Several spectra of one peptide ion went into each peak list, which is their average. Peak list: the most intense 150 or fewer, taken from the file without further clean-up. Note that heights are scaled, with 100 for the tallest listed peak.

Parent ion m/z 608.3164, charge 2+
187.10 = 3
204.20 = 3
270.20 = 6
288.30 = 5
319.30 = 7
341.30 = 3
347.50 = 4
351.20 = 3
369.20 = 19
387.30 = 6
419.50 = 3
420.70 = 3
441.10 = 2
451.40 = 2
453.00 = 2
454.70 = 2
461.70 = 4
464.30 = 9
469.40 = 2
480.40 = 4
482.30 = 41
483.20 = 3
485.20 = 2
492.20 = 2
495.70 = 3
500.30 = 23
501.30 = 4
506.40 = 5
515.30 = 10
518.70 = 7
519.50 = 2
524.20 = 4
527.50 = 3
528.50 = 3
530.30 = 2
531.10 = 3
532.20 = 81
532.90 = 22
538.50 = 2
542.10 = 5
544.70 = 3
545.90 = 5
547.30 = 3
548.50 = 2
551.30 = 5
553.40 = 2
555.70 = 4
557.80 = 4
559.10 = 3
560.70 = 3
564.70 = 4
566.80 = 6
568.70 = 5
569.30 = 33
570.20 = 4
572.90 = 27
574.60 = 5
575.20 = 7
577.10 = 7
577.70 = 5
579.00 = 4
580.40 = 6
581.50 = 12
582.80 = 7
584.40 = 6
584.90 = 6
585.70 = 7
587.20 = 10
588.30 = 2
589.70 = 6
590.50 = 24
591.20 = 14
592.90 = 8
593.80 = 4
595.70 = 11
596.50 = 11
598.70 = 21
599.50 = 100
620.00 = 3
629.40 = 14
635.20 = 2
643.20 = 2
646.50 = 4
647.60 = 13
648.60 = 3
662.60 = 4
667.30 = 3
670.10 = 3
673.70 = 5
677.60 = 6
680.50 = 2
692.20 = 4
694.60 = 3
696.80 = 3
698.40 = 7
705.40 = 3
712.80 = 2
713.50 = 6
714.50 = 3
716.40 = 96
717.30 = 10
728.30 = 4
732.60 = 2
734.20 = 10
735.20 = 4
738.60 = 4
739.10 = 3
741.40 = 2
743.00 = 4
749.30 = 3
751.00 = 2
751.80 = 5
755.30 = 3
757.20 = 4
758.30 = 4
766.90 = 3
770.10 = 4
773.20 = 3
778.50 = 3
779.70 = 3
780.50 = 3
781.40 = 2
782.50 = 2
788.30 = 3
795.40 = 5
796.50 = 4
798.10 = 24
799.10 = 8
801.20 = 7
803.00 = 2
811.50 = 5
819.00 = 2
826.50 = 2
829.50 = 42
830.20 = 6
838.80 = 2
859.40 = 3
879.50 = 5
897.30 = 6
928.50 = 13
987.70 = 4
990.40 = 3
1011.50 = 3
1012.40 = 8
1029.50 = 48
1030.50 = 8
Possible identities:
* SVTVLFSYDGK	0.99
Mods: none
Molecular formula: C56H86N12O18
Calculated monoisotopic mass: 1214.6183 Da
Backbone bonds with an ion: 8 of 10
Organism: Schizosaccharomyces pombe
Residues the ladder does not order: S1-V2, G10-K11
Explained peaks:
- 204.20: y2
- 270.20: b3-H2O
- 319.30: y3
- 369.20: b4-H2O
- 387.30: b4
- 464.30: y4-H2O
- 482.30: y4
- 483.20: y4 13C
- 500.30: b5
- 501.30: b5 13C
- 515.30: y9++
- 551.30: y5-H2O
- 569.30: y5
- 570.20: y5 13C
- 599.50: precursor-H2O++
- 629.40: b6-H2O
- 698.40: y6-H2O
- 716.40: y6
- 717.30: y6 13C
- 829.50: y7
- 879.50: b8-H2O
- 928.50: y8
- 1029.50: y9
- 1030.50: y9 13C

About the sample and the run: Biological source: Schizosaccharomyces pombe. Precursors were fragmented using CID. Low-resolution MS/MS; allow 0.5 m/z on fragment masses.